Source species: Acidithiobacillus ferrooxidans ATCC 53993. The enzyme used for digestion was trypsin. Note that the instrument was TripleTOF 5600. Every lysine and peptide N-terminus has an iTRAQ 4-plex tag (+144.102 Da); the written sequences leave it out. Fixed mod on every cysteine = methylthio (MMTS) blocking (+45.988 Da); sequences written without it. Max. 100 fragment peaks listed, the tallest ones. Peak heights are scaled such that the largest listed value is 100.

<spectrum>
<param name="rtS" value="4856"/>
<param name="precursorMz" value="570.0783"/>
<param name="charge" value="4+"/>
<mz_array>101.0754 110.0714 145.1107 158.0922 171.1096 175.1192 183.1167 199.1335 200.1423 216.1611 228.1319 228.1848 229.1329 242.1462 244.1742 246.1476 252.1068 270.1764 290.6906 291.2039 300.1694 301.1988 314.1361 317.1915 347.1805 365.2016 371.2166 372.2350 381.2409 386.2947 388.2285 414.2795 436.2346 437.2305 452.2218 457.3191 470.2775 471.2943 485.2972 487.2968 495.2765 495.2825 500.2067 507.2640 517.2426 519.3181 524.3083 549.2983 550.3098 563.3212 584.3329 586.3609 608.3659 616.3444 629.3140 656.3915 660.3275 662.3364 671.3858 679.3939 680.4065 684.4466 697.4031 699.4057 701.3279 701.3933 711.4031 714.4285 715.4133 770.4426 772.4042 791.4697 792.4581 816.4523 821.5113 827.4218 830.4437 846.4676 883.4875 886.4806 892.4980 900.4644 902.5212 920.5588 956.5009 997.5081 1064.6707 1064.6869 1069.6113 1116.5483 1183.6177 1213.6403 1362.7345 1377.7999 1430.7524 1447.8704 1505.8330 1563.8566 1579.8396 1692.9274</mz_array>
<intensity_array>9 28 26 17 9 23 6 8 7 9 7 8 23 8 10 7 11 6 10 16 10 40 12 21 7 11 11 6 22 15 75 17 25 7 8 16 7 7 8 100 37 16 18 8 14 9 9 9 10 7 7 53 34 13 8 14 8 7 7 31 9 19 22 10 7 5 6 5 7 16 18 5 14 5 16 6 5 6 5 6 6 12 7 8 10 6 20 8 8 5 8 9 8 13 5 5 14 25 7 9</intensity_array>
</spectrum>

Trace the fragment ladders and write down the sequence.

Charge 4+ and m/z 570.0783 put the neutral mass of the precursor at 2276.284 Da.

The y series is read from the C-terminus and starts from water plus a proton (19.018):
y1 175.1192: +156.1014 = R
y3 317.1915: +142.0723 = possibly A + A
y4 388.2285: +71.0370 = A
y5 487.2968: +99.0683 = V
y6 586.3609: +99.0641 = V
y7 714.4285: +128.0676 = Q
y? 1116.5483: +402.1198 = residues left unassigned
Subtract the last y ion from the whole peptide (MH+): 1160.74 = residues left unassigned

In the b series, reading runs from the N-terminus and begins at a proton (1.007):
b1 244.1742: +243.1669 = V with the terminal +144.10
b2 381.2409: +137.0667 = H
b3 495.2825: +114.0416 = N
b4 608.3659: +113.0834 = L/I
b5 679.3939: +71.0280 = A
b7 1064.6869: +385.2930 = possibly K(+144.10) + L/I
b? 1377.7999: +313.1130 = residues left unassigned
b? 1563.8566: +186.0567 = possibly A + D, or E + G

Between the cleavages of b 1064.6869 and y 1116.5483, by the precursor mass: 97.06 = P
Between the cleavages of b 1377.7999 and y 1116.5483, by the precursor mass: 216.05 = residues left unassigned

Reading, N- to C-terminus: VHNLA<gap 385.2930>P<gap 216.05><gap 186.0567>QVVA<gap 142.0723>R (unresolved stretches are given as masses). Read L as L or I.

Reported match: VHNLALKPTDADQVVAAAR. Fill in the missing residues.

385.2930 Da is LK(itraq4), whose residues add up to 385.281.
216.05 Da is TD, whose residues add up to 216.075.
186.0567 Da is AD, whose residues add up to 186.064.
142.0723 Da is AA, whose residues add up to 142.074.
The whole peptide comes to 2276.284 Da, against 2276.284 measured.

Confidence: 0.99
Fragment ions:
mz,ion
110.07,imm. H
158.09,y1-NH3+
175.12,y1+
228.13,int NL
229.13,y2-NH3+
244.17,b1+
252.11,int HN
300.17,y3-NH3+
314.14,int PTD
317.19,y3+
381.24,b2+
388.23,y4+
470.28,y5-NH3+
487.30,y5+
495.28,b3+
586.36,y6+
608.37,b4+
679.39,b5+
680.41,b10-H2O++
697.40,y7-NH3+
714.43,y7+
846.47,b13++
883.49,y16-NH3++
997.51,y10-H2O+
1064.69,b7+
1116.55,y11+
1213.64,y12+
1377.80,b10+
1563.86,b12+